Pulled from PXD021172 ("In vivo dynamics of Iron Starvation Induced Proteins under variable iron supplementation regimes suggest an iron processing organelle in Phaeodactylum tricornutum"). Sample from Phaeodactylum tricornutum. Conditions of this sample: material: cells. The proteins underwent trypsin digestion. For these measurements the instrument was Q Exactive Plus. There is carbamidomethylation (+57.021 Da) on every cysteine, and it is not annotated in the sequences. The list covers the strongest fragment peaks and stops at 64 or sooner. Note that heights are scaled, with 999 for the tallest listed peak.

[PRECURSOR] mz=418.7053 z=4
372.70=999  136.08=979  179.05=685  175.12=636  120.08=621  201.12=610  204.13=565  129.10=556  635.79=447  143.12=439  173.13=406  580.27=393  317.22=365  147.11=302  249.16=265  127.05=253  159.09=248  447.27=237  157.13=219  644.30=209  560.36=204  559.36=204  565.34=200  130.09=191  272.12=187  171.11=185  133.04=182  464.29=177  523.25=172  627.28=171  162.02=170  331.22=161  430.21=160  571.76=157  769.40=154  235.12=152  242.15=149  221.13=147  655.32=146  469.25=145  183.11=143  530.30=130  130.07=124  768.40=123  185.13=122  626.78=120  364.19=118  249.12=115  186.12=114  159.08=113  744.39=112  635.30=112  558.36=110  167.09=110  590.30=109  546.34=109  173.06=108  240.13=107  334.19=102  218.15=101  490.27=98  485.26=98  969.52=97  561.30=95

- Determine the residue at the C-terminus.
  That is arginine (R).

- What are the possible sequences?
  VGDLQNWDHFERR 0.99

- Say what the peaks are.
  - 120.08: F immonium
- 129.10: a(2)+
- 159.09: W immonium
- 175.12: y(1)+
- 272.12: b(3)+
- 331.22: y(2)+
- 364.19: y(5)-NH3++
- 372.70: y(5)++
- 430.21: y(6)++
- 523.25: y(7)++
- 571.76: y(8)-NH3++
- 580.27: y(8)++
- 590.30: y(4)-NH3+
- 635.30: y(9)-H2O++
- 635.79: y(9)-NH3++
- 644.30: y(9)++
- 744.39: y(5)+
Probable co-eluting peptide: M(+15.99)KLTAETFLGK [z=3] - y(1)+ 147.11, y(2)+ 204.13, y(3)+ 317.22, y(4)+ 464.29, b(4)+ 490.27, b(5)+ 561.30, y(5)+ 565.34